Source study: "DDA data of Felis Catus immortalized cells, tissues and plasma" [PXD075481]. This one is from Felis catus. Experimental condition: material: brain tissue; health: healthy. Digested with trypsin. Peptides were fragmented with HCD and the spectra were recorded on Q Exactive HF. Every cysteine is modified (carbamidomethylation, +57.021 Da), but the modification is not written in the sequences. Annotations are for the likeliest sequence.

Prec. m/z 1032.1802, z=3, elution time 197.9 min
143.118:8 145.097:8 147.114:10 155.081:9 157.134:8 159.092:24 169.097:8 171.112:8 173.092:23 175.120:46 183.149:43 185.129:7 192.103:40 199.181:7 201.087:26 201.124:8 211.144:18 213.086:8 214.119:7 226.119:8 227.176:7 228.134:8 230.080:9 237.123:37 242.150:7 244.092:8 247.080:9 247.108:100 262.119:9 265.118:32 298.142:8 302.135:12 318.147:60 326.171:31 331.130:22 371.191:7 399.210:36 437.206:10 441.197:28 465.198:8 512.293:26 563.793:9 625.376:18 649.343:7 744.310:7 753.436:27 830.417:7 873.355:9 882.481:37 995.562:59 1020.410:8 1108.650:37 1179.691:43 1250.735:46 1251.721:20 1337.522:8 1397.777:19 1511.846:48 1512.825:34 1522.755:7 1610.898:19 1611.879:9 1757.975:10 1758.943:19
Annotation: 175.120 -> y1 +R, 399.210 -> y3 +SH, 512.293 -> y4 +L, 625.376 -> y5 +I, 753.436 -> y6 +Q, 882.481 -> y7 +E, 995.562 -> y8 +L, 1108.650 -> y9 +I, 1179.691 -> y10 +A, 1250.735 -> y11 +A, 1397.777 -> y12 +F, 1511.846 -> y13 +N, 1610.898 -> y14 +V, 1757.975 -> y15 +F, 265.118 -> b2 +YT, 465.198 -> b4 +AE, 1337.522 -> b12, 247.108 -> b2-H2O, 318.147 -> b3-H2O, 237.123 -> a2, 437.206 -> a4, 145.097 -> int. TA-CO, 155.081 -> int. TA-H2O, 157.134 -> int. AI-CO, 173.092 -> int. TA, 183.149 -> int. PI-CO, 185.129 -> int. AI, 199.181 -> int. IL-CO, 201.087 -> int. AE, 201.124 -> int. LS, 211.144 -> int. PI, 214.119 -> int. VN, 227.176 -> int. IL, 242.150 -> int. QI, 262.119 -> int. NF, 298.142 -> int. AEP, 302.135 -> int. TAE, 326.171 -> int. PID, 371.191 -> int. LEQ, 441.197 -> int. PIDD
Best match: YTAEPIDDSSEEFVNFAAILEQILSHR, probability 99%
Mods: none; Calculated mass: 3093.4931 Da; Precursor error: +8.3 ppm; Observed mass: 3093.519 Da